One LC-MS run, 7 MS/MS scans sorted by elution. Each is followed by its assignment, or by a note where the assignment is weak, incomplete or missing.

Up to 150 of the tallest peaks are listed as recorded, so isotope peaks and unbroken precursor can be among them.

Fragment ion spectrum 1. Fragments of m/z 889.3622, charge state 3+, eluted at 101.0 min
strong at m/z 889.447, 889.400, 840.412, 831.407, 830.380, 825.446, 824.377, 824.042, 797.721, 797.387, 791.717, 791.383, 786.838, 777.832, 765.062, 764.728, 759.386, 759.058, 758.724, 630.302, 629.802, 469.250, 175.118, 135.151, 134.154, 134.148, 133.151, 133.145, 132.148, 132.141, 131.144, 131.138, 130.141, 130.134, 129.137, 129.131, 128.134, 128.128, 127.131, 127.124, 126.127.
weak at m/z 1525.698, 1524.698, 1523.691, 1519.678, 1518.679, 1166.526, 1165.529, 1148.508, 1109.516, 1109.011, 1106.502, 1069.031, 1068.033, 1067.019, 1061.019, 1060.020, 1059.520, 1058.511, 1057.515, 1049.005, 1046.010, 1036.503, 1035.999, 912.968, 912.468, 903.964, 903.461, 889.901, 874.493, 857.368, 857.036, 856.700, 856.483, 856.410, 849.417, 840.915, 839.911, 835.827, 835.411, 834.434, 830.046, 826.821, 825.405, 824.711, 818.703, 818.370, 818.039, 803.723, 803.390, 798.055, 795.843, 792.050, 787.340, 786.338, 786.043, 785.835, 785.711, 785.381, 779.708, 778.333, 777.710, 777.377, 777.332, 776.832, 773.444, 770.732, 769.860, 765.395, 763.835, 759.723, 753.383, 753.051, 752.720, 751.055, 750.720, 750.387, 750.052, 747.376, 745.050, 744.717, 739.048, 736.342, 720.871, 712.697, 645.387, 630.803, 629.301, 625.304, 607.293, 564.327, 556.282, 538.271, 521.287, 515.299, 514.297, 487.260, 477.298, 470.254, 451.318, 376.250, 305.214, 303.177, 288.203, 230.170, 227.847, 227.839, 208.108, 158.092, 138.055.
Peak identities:
y1+ +R: 175.118
y2+ +Q: 303.177
b1+ +[+304.2071]-A: 376.250
b2+ +T: 477.298
b4+ +PA: 645.387
b5+ +Q: 773.444
b6+ +T: 874.493
b8++ +PR: 564.327
b11++ +S[+79.9663]ED: 769.860
y1-NH3+: 158.092
y4-H3PO4+: 469.250
b6-H2O+: 856.483
b11-H3PO4++: 720.871
b13-H3PO4++: 834.434
p-H3PO4+++: 856.700
cleaved tag: 305.214
tag reporter: 126.127
tag reporter: 127.124
tag reporter: 127.131
tag reporter: 128.128
tag reporter: 128.134
tag reporter: 129.131
tag reporter: 129.137
tag reporter: 130.134
tag reporter: 130.141
tag reporter: 131.138
tag reporter: 131.144
tag reporter: 132.141
tag reporter: 132.148
tag reporter: 133.145
tag reporter: 133.151
tag reporter: 134.148
tag reporter: 134.154
tag reporter: 135.151
y4-H3PO4+ 13C: 470.254
p-H3PO4+++ 13C: 857.036
p-H3PO4+++ 13C2: 857.368
Possible sequences:
  [+304.2071]-ATPAQTPRS[+79.9663]EDARS[+79.9663]S[+79.9663]PS[+79.9663]QR - 0.85
  something unlisted - 0.15
Share of listed intensity explained: 36%
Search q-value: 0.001
Residues whose order the peaks leave open: P3-A4, P7-R8, S9-D11, A12-S17

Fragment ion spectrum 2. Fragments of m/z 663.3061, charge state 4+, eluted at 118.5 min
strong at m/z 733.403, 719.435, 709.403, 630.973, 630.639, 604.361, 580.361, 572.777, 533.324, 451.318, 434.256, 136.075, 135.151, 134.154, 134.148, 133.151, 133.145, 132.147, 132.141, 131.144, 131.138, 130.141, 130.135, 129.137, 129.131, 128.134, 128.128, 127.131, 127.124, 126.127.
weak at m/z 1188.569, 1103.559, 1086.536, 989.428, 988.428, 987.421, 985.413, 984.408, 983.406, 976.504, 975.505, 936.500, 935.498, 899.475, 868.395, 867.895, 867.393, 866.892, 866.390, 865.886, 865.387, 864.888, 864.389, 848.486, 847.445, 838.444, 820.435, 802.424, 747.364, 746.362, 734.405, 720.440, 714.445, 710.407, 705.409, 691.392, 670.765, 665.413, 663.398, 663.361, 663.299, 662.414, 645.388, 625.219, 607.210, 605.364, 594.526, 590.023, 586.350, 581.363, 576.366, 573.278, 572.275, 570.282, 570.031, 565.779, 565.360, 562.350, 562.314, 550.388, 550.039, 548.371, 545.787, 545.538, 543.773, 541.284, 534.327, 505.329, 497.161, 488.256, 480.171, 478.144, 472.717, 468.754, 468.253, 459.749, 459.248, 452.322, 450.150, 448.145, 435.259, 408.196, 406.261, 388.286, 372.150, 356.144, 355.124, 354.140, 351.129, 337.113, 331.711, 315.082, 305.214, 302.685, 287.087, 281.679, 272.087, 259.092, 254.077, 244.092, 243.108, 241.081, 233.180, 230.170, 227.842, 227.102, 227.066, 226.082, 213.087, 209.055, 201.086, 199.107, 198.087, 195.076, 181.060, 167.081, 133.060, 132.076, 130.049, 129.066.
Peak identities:
y1+ +K[+304.2071]: 451.318
y2+ +E: 580.361
y3+ +E: 709.403
y4+ +E: 838.444
y5+ +P: 935.498
y5++: 468.253
b1+ +[+304.2071]-E: 434.256
b2+ +V: 533.324
b3+ +A: 604.361
b4+ +E: 733.403
b5+ +N: 847.445
b6+ +Q: 975.505
b7+ +Q: 1103.559
y2-H2O+: 562.350
y2-H2O++: 281.679
y3-H2O+: 691.392
y4-H2O+: 820.435
y5-H2O++: 459.248
b3-H2O+: 586.350
b7-NH3+: 1086.536
a1+: 406.261
a2+: 505.329
a3+: 576.366
a4+: 705.409
p++++: 663.299
int. PE-CO: 199.107
int. AE: 201.086
int. DP: 213.087
int. EN-H2O: 226.082
int. PE: 227.102
int. EE-H2O: 241.081
int. NQ: 243.108
int. EN: 244.092
int. EE: 259.092
int. ENQ-H2O: 354.140
int. PEE: 356.144
int. ENQ: 372.150
cleaved tag: 305.214
tag reporter: 126.127
tag reporter: 127.124
tag reporter: 127.131
tag reporter: 128.128
tag reporter: 128.134
tag reporter: 129.131
tag reporter: 129.137
tag reporter: 130.135
tag reporter: 130.141
tag reporter: 131.138
tag reporter: 131.144
tag reporter: 132.141
tag reporter: 132.147
tag reporter: 133.145
tag reporter: 133.151
tag reporter: 134.148
tag reporter: 134.154
tag reporter: 135.151
b1+ 13C: 435.259
y1+ 13C: 452.322
y5-H2O++ 13C: 459.749
y5++ 13C: 468.754
b2+ 13C: 534.327
y2+ 13C: 581.363
b3+ 13C: 605.364
y3+ 13C: 710.407
b4+ 13C: 734.405
y5+ 13C: 936.500
b6+ 13C: 976.504
Possible sequences:
  [+304.2071]-EVAENQQN[+0.9840]QS[+79.9663]SDPEEEK[+304.2071] - 0.65
  [+304.2071]-EVAENQQNQ[+0.9840]S[+79.9663]SDPEEEK[+304.2071] - 0.20
  something unlisted - 0.15

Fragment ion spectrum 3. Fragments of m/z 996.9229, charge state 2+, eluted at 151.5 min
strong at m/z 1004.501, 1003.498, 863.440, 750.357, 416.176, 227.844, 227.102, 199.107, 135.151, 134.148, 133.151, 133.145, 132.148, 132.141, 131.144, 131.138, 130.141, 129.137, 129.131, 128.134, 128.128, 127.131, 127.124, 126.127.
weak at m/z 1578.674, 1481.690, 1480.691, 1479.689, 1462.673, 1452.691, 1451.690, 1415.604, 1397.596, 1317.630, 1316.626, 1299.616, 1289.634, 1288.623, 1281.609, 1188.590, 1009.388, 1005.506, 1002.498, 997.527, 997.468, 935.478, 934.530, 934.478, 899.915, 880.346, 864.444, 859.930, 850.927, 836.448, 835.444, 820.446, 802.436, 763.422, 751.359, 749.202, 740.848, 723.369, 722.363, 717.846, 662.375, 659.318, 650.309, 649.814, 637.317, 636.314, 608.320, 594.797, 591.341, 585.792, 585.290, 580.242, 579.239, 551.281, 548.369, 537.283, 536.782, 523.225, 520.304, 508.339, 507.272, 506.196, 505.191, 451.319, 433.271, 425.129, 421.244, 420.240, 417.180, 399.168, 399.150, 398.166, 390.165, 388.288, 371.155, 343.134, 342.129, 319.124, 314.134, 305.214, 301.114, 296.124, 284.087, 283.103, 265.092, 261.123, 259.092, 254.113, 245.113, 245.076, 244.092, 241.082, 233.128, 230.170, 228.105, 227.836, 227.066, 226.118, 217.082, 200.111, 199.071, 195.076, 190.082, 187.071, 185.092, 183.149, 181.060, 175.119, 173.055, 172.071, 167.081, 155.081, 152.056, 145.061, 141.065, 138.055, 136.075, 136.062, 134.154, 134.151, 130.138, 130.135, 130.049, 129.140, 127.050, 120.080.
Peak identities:
y2+ +NG: 190.082
y3+ +E: 319.124
y4+ +P: 416.176
y5+ +Y: 579.239
b1+ +[+304.2071]-D: 420.240
b2+ +S: 507.272
b3+ +E: 636.314
b4+ +N: 750.357
b5+ +L: 863.440
b6+ +A: 934.478
y2-H2O+: 172.071
y2-NH3+: 173.055
y3-H2O+: 301.114
y4-H2O+: 398.166
y4-NH3+: 399.150
b7-H2O+: 1003.498
b10-H3PO4+: 1316.626
b11-H3PO4+: 1479.689
a3+: 608.320
a4+: 722.363
a5+: 835.444
int. SP-H2O: 167.081
int. SP: 185.092
int. SE-H2O: 199.071
int. PE-CO: 199.107
int. SE: 217.082
int. PE: 227.102
int. YP-CO: 233.128
int. EN: 244.092
int. YP: 261.123
int. EYP: 390.165
Imm-Y: 136.075
cleaved tag: 305.214
tag reporter: 126.127
tag reporter: 127.124
tag reporter: 127.131
tag reporter: 128.128
tag reporter: 128.134
tag reporter: 129.131
tag reporter: 129.137
tag reporter: 129.140
tag reporter: 130.135
tag reporter: 130.138
tag reporter: 130.141
tag reporter: 131.138
tag reporter: 131.144
tag reporter: 132.141
tag reporter: 132.148
tag reporter: 133.145
tag reporter: 133.151
tag reporter: 134.148
tag reporter: 134.151
tag reporter: 134.154
tag reporter: 135.151
int. PE-CO 13C: 200.111
int. PE 13C: 228.105
y4-H2O+ 13C: 399.168
y4+ 13C: 417.180
b1+ 13C: 421.244
y5+ 13C: 580.242
b3+ 13C: 637.317
a4+ 13C: 723.369
b4+ 13C: 751.359
a5+ 13C: 836.448
b5+ 13C: 864.444
b6+ 13C: 935.478
b7-H2O+ 13C: 1004.501
b7-H2O+ 13C2: 1005.506
Possible sequences:
  [+304.2071]-DSENLASPS[+79.9663]EYPENG - 0.60
  [+304.2071]-DSENLAS[+79.9663]PSEYPENG - 0.40
The doubt is over which residue is modified.

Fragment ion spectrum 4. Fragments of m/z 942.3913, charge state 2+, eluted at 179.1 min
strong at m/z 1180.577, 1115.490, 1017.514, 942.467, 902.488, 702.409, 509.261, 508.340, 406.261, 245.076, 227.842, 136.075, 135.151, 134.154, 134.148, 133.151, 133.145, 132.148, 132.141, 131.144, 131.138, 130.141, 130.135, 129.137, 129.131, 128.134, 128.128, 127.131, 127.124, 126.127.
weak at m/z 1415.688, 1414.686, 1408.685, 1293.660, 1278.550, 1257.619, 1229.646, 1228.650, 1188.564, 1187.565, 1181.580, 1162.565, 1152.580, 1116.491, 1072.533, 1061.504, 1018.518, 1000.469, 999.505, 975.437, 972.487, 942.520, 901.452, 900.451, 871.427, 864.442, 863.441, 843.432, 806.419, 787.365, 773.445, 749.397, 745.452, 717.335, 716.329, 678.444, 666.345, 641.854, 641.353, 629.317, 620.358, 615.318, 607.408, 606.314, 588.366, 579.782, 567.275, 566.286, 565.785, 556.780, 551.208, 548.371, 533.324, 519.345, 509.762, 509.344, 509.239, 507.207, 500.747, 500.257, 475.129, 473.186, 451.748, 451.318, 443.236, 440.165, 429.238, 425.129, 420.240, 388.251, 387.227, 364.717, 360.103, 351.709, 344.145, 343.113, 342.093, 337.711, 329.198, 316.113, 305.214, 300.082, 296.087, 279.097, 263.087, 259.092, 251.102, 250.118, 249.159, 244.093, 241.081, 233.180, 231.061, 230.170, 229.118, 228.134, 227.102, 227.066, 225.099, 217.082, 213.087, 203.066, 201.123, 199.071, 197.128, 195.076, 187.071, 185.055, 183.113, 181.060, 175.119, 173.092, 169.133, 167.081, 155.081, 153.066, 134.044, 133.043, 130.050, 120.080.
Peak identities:
y2+ +ED: 263.087
b1+ +[+304.2071]-T: 406.261
b2+ +L: 519.345
b5+ +S[+79.9663]NA: 871.427
b6+ +E: 1000.469
b7+ +D: 1115.490
b8+ +Y: 1278.550
y2-H2O+: 245.076
y3-H2O+: 360.103
y4-H2O+: 475.129
b3-H3PO4+: 588.366
b4-H3PO4+: 702.409
b5-H3PO4+: 773.445
b6-H3PO4+: 902.488
b7-H3PO4+: 1017.514
b8-H3PO4+: 1180.577
b9-H3PO4+: 1293.660
b10-H3PO4+: 1408.685
a5+: 843.432
int. AED: 316.113
int. LDD: 344.145
int. LDDE: 473.186
int. DYLD: 507.207
Imm-Y: 136.075
cleaved tag: 305.214
tag reporter: 126.127
tag reporter: 127.124
tag reporter: 127.131
tag reporter: 128.128
tag reporter: 128.134
tag reporter: 129.131
tag reporter: 129.137
tag reporter: 130.135
tag reporter: 130.141
tag reporter: 131.138
tag reporter: 131.144
tag reporter: 132.141
tag reporter: 132.148
tag reporter: 133.145
tag reporter: 133.151
tag reporter: 134.148
tag reporter: 134.154
tag reporter: 135.151
b7-H3PO4+ 13C: 1018.518
b7+ 13C: 1116.491
b8-H3PO4+ 13C: 1181.580
Possible sequences:
  [+304.2071]-TLS[+79.9663]NAEDYLDDED - 0.99
Share of listed intensity explained: 55%
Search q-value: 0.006
Residues whose order the peaks leave open: S3-A5, L9-D11, E12-D13

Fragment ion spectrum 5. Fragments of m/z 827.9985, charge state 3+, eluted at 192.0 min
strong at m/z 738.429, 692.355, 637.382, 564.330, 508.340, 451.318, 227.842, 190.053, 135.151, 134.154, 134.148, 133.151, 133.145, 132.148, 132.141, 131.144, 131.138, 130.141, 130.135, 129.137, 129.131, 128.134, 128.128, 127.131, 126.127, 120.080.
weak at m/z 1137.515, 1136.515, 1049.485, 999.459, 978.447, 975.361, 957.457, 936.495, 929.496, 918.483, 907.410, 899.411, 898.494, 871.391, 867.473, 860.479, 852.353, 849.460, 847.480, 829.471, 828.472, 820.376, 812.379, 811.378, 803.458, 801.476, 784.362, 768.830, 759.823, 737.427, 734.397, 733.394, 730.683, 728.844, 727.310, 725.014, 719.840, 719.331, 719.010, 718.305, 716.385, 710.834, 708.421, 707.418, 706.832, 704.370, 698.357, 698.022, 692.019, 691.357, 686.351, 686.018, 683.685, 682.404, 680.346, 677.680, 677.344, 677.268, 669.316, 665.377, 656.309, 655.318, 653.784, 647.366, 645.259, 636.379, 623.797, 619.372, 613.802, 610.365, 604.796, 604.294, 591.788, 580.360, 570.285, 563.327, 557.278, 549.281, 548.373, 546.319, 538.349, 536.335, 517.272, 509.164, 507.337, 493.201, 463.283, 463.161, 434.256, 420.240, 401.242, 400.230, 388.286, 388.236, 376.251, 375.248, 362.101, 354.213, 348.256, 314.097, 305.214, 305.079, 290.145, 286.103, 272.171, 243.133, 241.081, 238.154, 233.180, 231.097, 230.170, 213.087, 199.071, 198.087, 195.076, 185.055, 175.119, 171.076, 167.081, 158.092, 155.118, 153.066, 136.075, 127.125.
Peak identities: none
Possible sequences: unknown

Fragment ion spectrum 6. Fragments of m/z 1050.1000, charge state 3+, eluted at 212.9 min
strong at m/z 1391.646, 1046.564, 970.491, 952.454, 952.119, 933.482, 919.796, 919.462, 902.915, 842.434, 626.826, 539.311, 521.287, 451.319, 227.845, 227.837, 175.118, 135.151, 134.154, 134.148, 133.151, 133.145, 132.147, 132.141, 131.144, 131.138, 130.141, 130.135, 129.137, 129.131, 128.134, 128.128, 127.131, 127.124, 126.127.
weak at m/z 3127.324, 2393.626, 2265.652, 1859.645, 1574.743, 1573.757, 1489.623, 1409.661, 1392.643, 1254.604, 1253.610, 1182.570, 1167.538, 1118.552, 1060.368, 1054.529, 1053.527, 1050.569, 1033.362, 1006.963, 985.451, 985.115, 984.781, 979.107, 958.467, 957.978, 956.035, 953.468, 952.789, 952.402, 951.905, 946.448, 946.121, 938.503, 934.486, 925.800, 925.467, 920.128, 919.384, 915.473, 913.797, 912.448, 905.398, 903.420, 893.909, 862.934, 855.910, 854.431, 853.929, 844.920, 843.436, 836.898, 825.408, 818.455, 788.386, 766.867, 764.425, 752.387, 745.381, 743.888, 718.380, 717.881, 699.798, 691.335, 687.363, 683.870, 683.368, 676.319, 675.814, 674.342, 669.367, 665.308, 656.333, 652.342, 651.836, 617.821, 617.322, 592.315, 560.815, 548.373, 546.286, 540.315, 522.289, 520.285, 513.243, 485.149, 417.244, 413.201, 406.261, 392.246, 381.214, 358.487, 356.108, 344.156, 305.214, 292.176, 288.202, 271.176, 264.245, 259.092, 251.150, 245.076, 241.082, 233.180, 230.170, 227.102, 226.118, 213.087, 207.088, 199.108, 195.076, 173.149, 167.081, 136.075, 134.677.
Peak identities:
y1+ +R: 175.118
y2+ +L: 288.202
y3+ +E: 417.244
y4+ +E: 546.286
y5+ +Q: 674.342
y6+ +A: 745.381
y7+ +P: 842.434
y8+ +Q: 970.491
b1+ +[+304.2071]-T: 406.261
b2+ +D: 521.287
b5+ +PSL: 818.455
b6+ +D: 933.482
b7+ +L: 1046.564
b8++ +H: 592.315
b9++ +S[+79.9663]: 675.814
y2-NH3+: 271.176
y5-H2O+: 656.333
y7-NH3+: 825.408
y9-H3PO4+: 1053.527
y10-H3PO4+: 1182.570
y11-H3PO4+: 1253.610
b4-H2O+: 687.363
b6-H2O+: 915.473
b9-H3PO4++: 626.826
b10-H3PO4++: 683.368
b11-H3PO4++: 766.867
int. DPSL: 413.201
cleaved tag: 305.214
tag reporter: 126.127
tag reporter: 127.124
tag reporter: 127.131
tag reporter: 128.128
tag reporter: 128.134
tag reporter: 129.131
tag reporter: 129.137
tag reporter: 130.135
tag reporter: 130.141
tag reporter: 131.138
tag reporter: 131.144
tag reporter: 132.141
tag reporter: 132.147
tag reporter: 133.145
tag reporter: 133.151
tag reporter: 134.148
tag reporter: 134.154
tag reporter: 135.151
b2+ 13C: 522.289
b9++ 13C: 676.319
b10-H3PO4++ 13C: 683.870
y7+ 13C: 843.436
b6+ 13C: 934.486
y9-H3PO4+ 13C: 1054.529
y11-H3PO4+ 13C: 1254.604
Possible sequences:
  [+304.2071]-TDPSLDLHS[+79.9663]LS[+79.9663]S[+79.9663]AET[+79.9663]QPAQEELR - 0.99
Share of listed intensity explained: 59%
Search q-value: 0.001
Residues whose order the peaks leave open: P3-L5, L10-T15

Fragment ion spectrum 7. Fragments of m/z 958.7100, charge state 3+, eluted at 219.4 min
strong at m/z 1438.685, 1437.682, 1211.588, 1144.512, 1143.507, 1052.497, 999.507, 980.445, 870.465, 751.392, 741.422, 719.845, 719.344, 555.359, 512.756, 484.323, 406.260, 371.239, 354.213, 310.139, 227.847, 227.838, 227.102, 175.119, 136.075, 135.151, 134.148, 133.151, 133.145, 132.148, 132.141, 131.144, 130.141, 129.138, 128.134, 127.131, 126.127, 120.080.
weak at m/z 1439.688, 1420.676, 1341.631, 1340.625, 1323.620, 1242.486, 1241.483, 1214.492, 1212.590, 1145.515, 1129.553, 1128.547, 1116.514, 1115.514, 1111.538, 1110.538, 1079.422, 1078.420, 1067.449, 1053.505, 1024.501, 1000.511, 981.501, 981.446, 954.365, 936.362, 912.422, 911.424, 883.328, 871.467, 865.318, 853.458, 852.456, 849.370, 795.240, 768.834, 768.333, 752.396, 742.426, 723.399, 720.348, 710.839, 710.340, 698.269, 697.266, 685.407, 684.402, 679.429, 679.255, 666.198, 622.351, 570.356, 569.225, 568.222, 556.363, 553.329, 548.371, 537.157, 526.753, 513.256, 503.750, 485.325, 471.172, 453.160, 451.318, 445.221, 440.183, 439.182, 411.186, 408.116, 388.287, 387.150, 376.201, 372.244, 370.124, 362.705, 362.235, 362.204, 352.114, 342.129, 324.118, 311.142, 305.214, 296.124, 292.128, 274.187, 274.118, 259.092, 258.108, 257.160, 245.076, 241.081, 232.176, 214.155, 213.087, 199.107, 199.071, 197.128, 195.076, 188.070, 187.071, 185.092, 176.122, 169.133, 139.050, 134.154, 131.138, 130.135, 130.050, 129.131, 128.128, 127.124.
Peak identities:
y1+ +R: 175.119
y2+ +V: 274.187
y3+ +P: 371.239
y4+ +L: 484.323
y5+ +A: 555.359
y6+ +E: 684.402
y7+ +G: 741.422
y8+ +E: 870.465
y9+ +E: 999.507
y10+ +E: 1128.547
y13++ +PET[+79.9663]: 768.333
b1+ +[+304.2071]-T: 406.260
b2+ +F: 553.329
b4+ +S[+79.9663]E: 849.370
y2-NH3+: 257.160
y3-NH3+: 354.213
y8-H2O+: 852.456
y9-H2O+: 981.501
y10-H2O+: 1110.538
y11-H3PO4+: 1211.588
y12-H3PO4+: 1340.625
y13-H3PO4+: 1437.682
y13-H3PO4++: 719.344
b3-H3PO4+: 622.351
b4-H3PO4+: 751.392
b5-H3PO4+: 911.424
b6-H3PO4+: 1078.420
b7-H3PO4+: 1241.483
int. PV-CO: 169.133
int. EG: 187.071
int. PV: 197.128
int. PE-CO: 199.107
int. PE: 227.102
int. EE-H2O: 241.081
int. GEA: 258.108
int. EE: 259.092
int. EGEA: 387.150
int. PET[+79.9663]: 408.116
int. PET[+79.9663]E: 537.157
int. PET[+79.9663]EE: 666.198
int. PET[+79.9663]EEE: 795.240
Imm-F: 120.080
Imm-Y: 136.075
cleaved tag: 305.214
tag reporter: 126.127
tag reporter: 127.124
tag reporter: 127.131
tag reporter: 128.128
tag reporter: 128.134
tag reporter: 129.131
tag reporter: 129.138
tag reporter: 130.135
tag reporter: 130.141
tag reporter: 131.138
tag reporter: 131.144
tag reporter: 132.141
tag reporter: 132.148
tag reporter: 133.145
tag reporter: 133.151
tag reporter: 134.148
tag reporter: 134.154
tag reporter: 135.151
y1+ 13C: 176.122
y3+ 13C: 372.244
y4+ 13C: 485.325
y5+ 13C: 556.363
y6+ 13C: 685.407
y13-H3PO4++ 13C: 719.845
y13-H3PO4++ 13C2: 720.348
y7+ 13C: 742.426
b4-H3PO4+ 13C: 752.396
y13++ 13C: 768.834
y8-H2O+ 13C: 853.458
y8+ 13C: 871.467
b5-H3PO4+ 13C: 912.422
y9+ 13C: 1000.511
b6-H3PO4+ 13C: 1079.422
y10-H2O+ 13C: 1111.538
y10+ 13C: 1129.553
y11-H3PO4+ 13C: 1212.590
b7-H3PO4+ 13C: 1242.486
y12-H3PO4+ 13C: 1341.631
y13-H3PO4+ 13C: 1438.685
y13-H3PO4+ 13C2: 1439.688
Possible sequences:
  [+304.2071]-TFS[+79.9663]EC[+57.0215]S[+79.9663]YPET[+79.9663]EEEGEALPVR - 0.98
Share of listed intensity explained: 69%
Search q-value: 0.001
Residues whose order the peaks leave open: S3-E4, C5-Y7, P8-T10

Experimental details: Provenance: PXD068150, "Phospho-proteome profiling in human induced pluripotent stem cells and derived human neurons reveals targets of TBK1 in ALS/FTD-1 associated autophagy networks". The biological material was derived from Homo sapiens. The sample: method: TMTpro 18-plex, Orbitrap HCD MS2. For digestion, trypsin was used. Which fragmentation method? HCD.